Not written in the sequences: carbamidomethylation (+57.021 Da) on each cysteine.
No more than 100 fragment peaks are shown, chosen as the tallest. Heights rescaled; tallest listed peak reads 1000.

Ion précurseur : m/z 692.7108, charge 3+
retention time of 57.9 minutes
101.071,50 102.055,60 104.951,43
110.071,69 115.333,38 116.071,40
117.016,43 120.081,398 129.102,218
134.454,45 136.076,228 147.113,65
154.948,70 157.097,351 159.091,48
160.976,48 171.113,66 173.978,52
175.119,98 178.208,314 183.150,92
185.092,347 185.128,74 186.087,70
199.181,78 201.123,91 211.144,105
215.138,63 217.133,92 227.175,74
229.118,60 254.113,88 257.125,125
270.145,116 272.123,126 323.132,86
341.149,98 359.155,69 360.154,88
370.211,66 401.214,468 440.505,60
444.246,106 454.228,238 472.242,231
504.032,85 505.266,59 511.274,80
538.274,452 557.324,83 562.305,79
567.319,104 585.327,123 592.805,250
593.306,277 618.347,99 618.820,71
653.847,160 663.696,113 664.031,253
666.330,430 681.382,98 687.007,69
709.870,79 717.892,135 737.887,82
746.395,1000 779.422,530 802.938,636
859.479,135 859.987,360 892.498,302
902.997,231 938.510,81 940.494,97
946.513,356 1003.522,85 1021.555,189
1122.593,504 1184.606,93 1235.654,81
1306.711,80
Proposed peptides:
1. SPSSLIGQALTEILQHPER 99%
Molecular formula: C90H150N26O30
Matched intensity: 70%
Bond coverage: 17 of 18
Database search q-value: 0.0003
Observed mass: 2075.111 Da
Peptide ends: one end was not made by the enzyme
Residues whose order the peaks leave open: P17-E18
Peak labels: 101.071: Imm-Q | 102.055: Imm-E | 110.071: Imm-H | 157.097: a2 | 171.113: int. IG | 175.119: y1 | 185.092: b2 | 185.128: int. AL | 186.087: int. GQ | 199.181: int. LI-CO | 201.123: int. SL | 215.138: int. LT | 227.175: int. LI | 254.113: b3-H2O | 257.125: int. GQA | 272.123: b3 | 341.149: b4-H2O | 359.155: b4 | 370.211: int. IGQA | 401.214: y3 | 444.246: a5 | 454.228: b5-H2O | 472.242: b5 | 511.274: y8²⁺ | 538.274: y4 | 557.324: a6 | 567.319: b6-H2O | 585.327: b6 | 618.347: y10²⁺ | 653.847: y11²⁺ | 663.696: y18³⁺ | 664.031: y18³⁺+i | 666.330: y5 | 717.892: y12²⁺ | 737.887: y13-NH3²⁺ | 746.395: y13²⁺ | 779.422: y6 | 802.938: y14²⁺ | 859.479: y15²⁺ | 892.498: y7 | 902.997: y16²⁺ | 946.513: y17²⁺ | 1003.522: y8-H2O | 1021.555: y8 | 1122.593: y9 | 1184.606: b12 | 1235.654: y10 | 1306.711: y11

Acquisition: Experimental condition: run type: standard; material: synthetic tryptic peptide pool. The instrument was Orbitrap Fusion ETD, and the fragmentation method was HCD. No biological sample was used; the peptides were synthesised.